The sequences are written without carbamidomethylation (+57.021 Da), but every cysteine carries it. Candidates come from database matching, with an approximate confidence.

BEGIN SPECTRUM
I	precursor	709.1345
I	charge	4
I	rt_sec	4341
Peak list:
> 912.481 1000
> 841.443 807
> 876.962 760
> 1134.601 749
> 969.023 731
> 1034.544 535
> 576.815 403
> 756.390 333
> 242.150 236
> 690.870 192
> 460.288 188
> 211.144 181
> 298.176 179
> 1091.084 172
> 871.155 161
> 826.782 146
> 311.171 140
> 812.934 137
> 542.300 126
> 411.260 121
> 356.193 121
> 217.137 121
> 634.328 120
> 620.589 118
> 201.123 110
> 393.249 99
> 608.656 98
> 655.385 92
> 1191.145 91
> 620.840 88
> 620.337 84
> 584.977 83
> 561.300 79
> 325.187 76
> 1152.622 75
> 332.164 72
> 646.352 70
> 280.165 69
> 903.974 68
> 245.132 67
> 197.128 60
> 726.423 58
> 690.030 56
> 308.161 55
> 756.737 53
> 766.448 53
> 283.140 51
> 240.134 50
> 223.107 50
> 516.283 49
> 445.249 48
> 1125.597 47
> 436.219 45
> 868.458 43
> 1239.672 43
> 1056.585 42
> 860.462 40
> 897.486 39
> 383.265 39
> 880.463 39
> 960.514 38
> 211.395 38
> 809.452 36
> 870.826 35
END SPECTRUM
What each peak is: 460.288 = y4+ | 576.815 = y10++ | 634.328 = y11++ +D | 690.870 = y12++ +L | 756.390 = y13++ +M | 812.934 = y14++ +L | 841.443 = y15++ +G | 561.300 = y15+++ | 876.962 = y16++ +A | 584.977 = y16+++ | 912.481 = y17++ +A | 608.656 = y17+++ | 969.023 = y18++ +L | 646.352 = y18+++ | 1034.544 = y19++ +M | 690.030 = y19+++ | 1091.084 = y20++ +L | 1134.601 = y21++ +S | 756.737 = y21+++ | 1191.145 = y22++ +I | 1239.672 = y23++ +P | 826.782 = y23+++ | 242.150 = b3+ +GIA | 356.193 = b4+ +N | 766.448 = b8+ | 897.486 = b9+ +M | 903.974 = y17-NH3++ | 960.514 = y18-NH3++ | 1125.597 = y21-H2O++ | 436.219 = b5-NH3+ | 880.463 = b9-NH3+ | 201.123 = internal IS | 211.144 = internal PI | 217.137 = internal LM-CO | 245.132 = internal LM | 280.165 = internal PIS-H2O | 283.140 = internal ANP | 298.176 = internal PIS | 325.187 = internal NPI | 332.164 = internal SLM | 411.260 = internal PISL | 445.249 = internal ISLM | 542.300 = internal PISLM | 655.385 = internal PISLML
Match: GIANPISLMLAAGLMLDHVGRQDLATR
Probability correct: 0.99
Could also be: none close
Mass error: -0.5 ppm
Matched intensity: 87%
Protein's organism: Cupriavidus necator
Order not shown by the fragments: G1-A3, H18-D23, L24-R27

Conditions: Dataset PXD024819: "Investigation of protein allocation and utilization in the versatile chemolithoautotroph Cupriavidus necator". The biological material was derived from Cupriavidus necator H16. For digestion, trypsin was used. Instrument: Q Exactive HF (fragmentation by HCD).